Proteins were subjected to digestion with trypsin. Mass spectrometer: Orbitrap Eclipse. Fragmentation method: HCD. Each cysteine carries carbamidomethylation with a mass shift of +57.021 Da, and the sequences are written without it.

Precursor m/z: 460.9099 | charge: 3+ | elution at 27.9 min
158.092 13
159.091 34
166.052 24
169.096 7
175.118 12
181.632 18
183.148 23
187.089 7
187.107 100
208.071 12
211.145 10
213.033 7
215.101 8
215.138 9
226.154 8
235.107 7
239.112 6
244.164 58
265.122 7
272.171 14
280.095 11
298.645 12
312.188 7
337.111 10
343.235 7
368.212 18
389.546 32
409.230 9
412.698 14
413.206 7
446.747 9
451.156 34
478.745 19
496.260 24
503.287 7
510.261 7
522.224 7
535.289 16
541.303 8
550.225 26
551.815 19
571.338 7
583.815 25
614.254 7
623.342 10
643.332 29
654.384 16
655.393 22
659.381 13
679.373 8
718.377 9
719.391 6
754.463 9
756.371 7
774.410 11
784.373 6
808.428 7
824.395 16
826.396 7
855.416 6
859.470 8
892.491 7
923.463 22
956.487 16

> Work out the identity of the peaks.
y2 (244.16), y3 (343.24), y5 (571.34), y6 (718.38), y8 (956.49), y8++ (478.75), y9++ (535.29), y10++ (583.82), y10+++ (389.55), b2 (215.10), y2-H2O (226.15), y6-CH4SO (654.38), y8-CH4SO (892.49), y8-CH4SO++ (446.75), y9-CH4SO++ (503.29), y10-CH4SO++ (551.82), a2 (187.11), int PIT (312.19)

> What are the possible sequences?
DVPITHM(+15.99)VEVPK
Confidence: near certain